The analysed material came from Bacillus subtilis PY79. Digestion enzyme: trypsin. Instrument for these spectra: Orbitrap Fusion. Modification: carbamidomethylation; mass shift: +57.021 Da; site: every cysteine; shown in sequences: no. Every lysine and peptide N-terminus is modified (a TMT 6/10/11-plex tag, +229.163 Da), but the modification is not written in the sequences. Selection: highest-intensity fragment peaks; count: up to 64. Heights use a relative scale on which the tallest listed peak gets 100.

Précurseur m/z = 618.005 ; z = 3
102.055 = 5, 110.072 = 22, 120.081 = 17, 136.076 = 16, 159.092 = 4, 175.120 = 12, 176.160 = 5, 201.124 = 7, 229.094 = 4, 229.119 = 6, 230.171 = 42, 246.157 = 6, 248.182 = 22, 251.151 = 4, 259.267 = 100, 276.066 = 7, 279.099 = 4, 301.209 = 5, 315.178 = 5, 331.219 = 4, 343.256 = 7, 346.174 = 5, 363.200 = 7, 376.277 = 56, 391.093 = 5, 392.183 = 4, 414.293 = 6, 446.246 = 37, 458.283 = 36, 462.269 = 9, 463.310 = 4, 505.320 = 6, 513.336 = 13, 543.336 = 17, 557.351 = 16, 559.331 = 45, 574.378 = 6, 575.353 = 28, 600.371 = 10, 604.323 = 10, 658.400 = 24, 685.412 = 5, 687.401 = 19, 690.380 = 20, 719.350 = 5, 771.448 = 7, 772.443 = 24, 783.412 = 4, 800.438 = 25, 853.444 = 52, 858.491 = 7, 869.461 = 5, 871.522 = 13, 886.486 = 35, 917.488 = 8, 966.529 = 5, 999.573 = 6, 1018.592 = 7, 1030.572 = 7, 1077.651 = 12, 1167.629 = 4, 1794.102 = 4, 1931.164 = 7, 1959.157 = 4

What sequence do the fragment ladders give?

The precursor ion at m/z 618.005 carries charge 3+, so its neutral mass is 1850.993 Da.

y ladder as read from the C-terminus, with water plus a proton (19.018) as the base:
y1 175.120: +156.102 = R
y3 363.200: +188.080 = maybe G + M, or S + T; order not shown
y4 462.269: +99.069 = V
y5 575.353: +113.084 = L/I
y6 690.380: +115.027 = a mass that would fit D
y7 853.444: +163.064 = Y
y8 966.529: +113.085 = L/I
How far from the last y ion to MH+? 885.47 = a stretch that the mass alone does not identify

b series from the N-terminal end, starting value H+ (1.007):
b1 331.219: +330.212 = T with the terminal +229.16
b2 446.246: +115.027 = a mass that would fit D
b3 559.331: +113.085 = L/I
b4 658.400: +99.069 = V
b5 772.443: +114.043 = N
b6 886.486: +114.043 = N
b7 999.573: +113.087 = L/I

Reading, N- to C-terminus: T[115.027 Da]LVNNLY[115.027 Da]LV[188.080 Da]R (unresolved stretches are given as masses). L is written for L/I.

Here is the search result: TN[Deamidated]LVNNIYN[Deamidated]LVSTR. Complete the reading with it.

N[Deamidated] accounts for the 115.027 gap (calc. 115.027).
N[Deamidated] accounts for the 115.027 gap (calc. 115.027).
ST accounts for the 188.080 gap (calc. 188.080).
Whole peptide: calculated 1850.994 Da, measured 1850.993.

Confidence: 0.99
Peak identities:
m/z 136.076: immonium Y
m/z 175.120: y1
m/z 230.171: tag ion
m/z 331.219: b1
m/z 346.174: y3-NH3
m/z 363.200: y3
m/z 392.183: int(IYN[Deamidated])
m/z 446.246: b2
m/z 462.269: y4
m/z 559.331: b3
m/z 575.353: y5
m/z 658.400: b4
m/z 690.380: y6
m/z 772.443: b5
m/z 853.444: y7
m/z 858.491: a6
m/z 869.461: b6-NH3
m/z 886.486: b6
m/z 966.529: y8
m/z 999.573: b7